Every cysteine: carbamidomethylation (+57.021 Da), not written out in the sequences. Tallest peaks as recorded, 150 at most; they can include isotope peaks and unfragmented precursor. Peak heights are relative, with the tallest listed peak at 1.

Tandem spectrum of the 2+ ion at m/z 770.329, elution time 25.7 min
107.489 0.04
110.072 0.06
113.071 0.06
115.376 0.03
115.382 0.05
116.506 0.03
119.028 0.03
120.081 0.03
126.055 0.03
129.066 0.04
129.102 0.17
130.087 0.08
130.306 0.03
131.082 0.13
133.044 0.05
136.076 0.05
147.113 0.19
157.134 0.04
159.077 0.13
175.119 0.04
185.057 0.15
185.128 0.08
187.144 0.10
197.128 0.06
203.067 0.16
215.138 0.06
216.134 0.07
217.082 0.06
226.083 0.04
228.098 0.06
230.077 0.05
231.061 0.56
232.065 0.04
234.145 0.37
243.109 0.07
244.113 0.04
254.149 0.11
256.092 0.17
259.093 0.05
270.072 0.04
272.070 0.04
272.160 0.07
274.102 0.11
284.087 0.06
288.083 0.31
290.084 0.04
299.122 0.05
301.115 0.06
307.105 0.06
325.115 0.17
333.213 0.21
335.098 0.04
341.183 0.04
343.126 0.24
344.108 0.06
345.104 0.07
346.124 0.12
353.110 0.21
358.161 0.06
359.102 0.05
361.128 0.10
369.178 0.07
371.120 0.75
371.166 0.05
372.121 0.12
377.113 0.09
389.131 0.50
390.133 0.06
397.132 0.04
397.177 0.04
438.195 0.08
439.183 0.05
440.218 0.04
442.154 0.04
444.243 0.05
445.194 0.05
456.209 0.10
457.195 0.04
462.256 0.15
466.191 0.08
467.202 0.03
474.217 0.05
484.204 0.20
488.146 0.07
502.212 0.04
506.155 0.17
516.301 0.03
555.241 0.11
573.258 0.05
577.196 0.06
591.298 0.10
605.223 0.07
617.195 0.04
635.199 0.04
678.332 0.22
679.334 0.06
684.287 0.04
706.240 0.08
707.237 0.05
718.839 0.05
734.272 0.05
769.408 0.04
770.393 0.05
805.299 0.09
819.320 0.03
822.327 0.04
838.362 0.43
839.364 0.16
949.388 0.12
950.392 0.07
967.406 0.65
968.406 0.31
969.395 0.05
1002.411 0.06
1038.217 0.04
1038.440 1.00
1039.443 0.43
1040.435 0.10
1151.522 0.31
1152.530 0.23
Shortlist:
  DDGTLAECSEEVSK (99%)
Calculated monoisotopic mass: 1538.6406 Da; Intensity explained: 72%; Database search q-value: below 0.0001; Measured neutral mass: 1538.643 Da
Annotation:
| m/z | ion |
|---|---|
| 1038.440 | y(9) |
| 371.120 | b(4)-H2O |
| 967.406 | y(8) |
| 231.061 | b(2) |
| 389.131 | b(4) |
| 1039.443 | y(9) M+1 |
| 838.362 | y(7) |
| 234.145 | y(2) |
| 288.083 | b(3) |
| 968.406 | y(8) M+1 |
| 1151.522 | y(10) |
| 1152.530 | y(10) M+1 |
| 678.332 | y(6) |
| 333.213 | y(3) |
| 484.204 | y(8)^2+ |
| 147.113 | y(1) |
| 506.155 | int. ECSE |
| 256.092 | int. DGT-H2O |
| 129.102 | y(1)-H2O |
| 203.067 | a(2) |
| 839.364 | y(7) M+1 |
| 462.256 | y(4) |
| 131.082 | int. GT-CO |
| 159.077 | int. GT |
| 949.388 | y(8)-H2O |
| 346.124 | int. SEE |
| 372.121 | b(4)-H2O M+1 |
| 555.241 | b(6)-H2O |
| 254.149 | int. GTL-H2O |
| 274.102 | int. DGT |
| 187.144 | int. TL-CO |
| 591.298 | y(5) |
| 377.113 | int. ECS |
| 185.128 | int. LA |
| 130.087 | y(1)-NH3 |
| 272.160 | int. GTL |
| 216.134 | y(2)-H2O |
| 950.392 | y(8)-H2O M+1 |
| 390.133 | b(4) M+1 |
| 679.334 | y(6) M+1 |
| 358.161 | int. EEV |
| 217.082 | int. SE |
| 215.138 | int. TL |
| 197.128 | int. TL-H2O |
| 444.243 | y(4)-H2O |
| 133.044 | imm. C(cam) |
| 445.194 | int. SEEV |
| 474.217 | a(5) |
| 259.093 | int. EE |
| 359.102 | int. ECS-H2O |
| 157.134 | int. LA-CO |
| 684.287 | b(7)-H2O |
| 502.212 | b(5) |
| 270.072 | b(3)-H2O |
| 232.065 | b(2) M+1 |

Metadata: Digested with trypsin. The fragments were produced by HCD.